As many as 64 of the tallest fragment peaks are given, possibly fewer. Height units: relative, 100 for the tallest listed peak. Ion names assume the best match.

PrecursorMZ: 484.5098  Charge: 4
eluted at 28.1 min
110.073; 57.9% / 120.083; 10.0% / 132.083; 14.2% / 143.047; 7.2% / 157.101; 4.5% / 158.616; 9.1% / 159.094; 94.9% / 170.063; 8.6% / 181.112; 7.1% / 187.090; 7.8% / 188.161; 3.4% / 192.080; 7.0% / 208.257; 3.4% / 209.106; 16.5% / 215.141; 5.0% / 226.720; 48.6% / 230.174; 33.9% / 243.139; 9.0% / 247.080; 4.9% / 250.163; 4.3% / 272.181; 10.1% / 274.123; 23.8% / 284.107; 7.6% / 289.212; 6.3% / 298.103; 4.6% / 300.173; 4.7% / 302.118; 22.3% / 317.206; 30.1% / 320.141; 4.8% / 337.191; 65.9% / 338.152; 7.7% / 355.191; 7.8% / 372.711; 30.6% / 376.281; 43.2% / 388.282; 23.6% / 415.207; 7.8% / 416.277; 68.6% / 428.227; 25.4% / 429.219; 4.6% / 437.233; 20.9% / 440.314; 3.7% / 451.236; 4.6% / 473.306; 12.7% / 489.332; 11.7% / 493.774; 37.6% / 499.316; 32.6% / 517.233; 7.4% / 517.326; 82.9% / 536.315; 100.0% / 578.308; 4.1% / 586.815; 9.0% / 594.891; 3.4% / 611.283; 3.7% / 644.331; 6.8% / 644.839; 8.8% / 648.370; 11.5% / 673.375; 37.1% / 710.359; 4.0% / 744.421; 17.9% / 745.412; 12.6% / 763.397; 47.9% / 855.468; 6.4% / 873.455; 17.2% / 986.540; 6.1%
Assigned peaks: immonium H (110.07), immonium W (159.09), internal AH-CO (181.11), internal AH (209.11), internal LE-CO (215.14), intact tag (230.17), internal LE (243.14), internal MD (247.08), internal WL-CO (272.18), internal DW-CO (274.12), a1 (289.21), internal HC(cam) (298.10), internal WL (300.17), internal DW (302.12), b1 (317.21), internal EAH-H2O (320.14), y3 2+ (337.19), internal EAH (338.15), y4 2+ (372.71), y1 (376.28), a2 (388.28), internal DWL (415.21), b2 (416.28), y5-H2O 2+ (428.23), internal WLE (429.22), y5 2+ (437.23), internal LEAH (451.24), a3 (489.33), y6 2+ (493.77), b3-H2O (499.32), b3 (517.33), y2 (536.32), y7-NH3 2+ (578.31), y7 2+ (586.82), y8 2+ (644.33), y8 2+ M+1 (644.84), b4 (648.37), y3 (673.38), y4 (744.42), y4 M+1 (745.41), b5 (763.40), y5 (873.46), y6 (986.54)
Proposed peptides:
- (tmt)-SVTMDWLEAHC(cam)K(tmt) (very high, 99%)
Modified residues: a TMT 6/10/11-plex tag on the N-terminus, carbamidomethylation on C11 and a TMT 6/10/11-plex tag on K12
Calculated monoisotopic mass: 1933.9796 Da
Bond coverage: 11 of 11
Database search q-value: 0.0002
Precursor neutral mass: 1934.010 Da

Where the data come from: The sample analysed here came from Arabidopsis thaliana. Sample conditions: material: whole seedlings. Cleaved with trypsin. Note that the data were acquired on Q Exactive with HCD fragmentation.